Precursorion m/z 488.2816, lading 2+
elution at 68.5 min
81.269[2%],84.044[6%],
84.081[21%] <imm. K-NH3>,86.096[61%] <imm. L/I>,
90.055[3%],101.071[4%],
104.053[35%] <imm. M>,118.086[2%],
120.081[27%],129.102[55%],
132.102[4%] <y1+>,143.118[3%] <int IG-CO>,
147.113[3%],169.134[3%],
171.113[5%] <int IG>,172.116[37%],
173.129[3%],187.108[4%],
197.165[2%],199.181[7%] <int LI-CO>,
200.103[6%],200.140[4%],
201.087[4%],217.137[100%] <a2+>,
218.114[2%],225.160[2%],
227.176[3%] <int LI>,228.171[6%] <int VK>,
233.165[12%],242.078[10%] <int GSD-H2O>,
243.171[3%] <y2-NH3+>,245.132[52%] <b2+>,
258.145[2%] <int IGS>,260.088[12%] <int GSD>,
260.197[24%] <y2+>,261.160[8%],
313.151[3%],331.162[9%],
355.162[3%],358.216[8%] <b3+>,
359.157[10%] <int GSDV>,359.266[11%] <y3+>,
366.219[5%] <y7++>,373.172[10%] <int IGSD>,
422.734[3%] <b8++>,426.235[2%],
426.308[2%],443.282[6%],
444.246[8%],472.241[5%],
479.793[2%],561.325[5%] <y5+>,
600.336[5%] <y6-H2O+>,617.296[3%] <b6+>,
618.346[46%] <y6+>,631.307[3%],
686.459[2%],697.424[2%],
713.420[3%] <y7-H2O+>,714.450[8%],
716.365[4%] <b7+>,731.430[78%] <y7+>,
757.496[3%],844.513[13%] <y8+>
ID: MLIGSDVKL
Posterior probability: 0.99
Close rivals: -
Monoisotopic mass: 974.5471 Da
Precursor mass error: +1.6 ppm
Bond coverage: 7 of 8
Source protein: Tetratricopeptide repeat protein 28 (TTC28, Q96AY4)
Position in protein: 1709-1717
Taxon: Homo sapiens
Measured neutral mass: 974.549 Da

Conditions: This sample is of Homo sapiens origin. Recorded for this sample: run type: fraction series; strain: SK-N-MC expressing HLA-A*02:01; material: cells; health: Ewing sarcoma; treatment: interferon gamma; dose: 100 IU/mL; time: 24 h; extract: HLA class I peptides (bb7.2 immunoprecipitation); fraction: 3. Measurement was carried out with no protease digestion. Spectra were acquired by HCD fragmentation; the instrument was Orbitrap Fusion.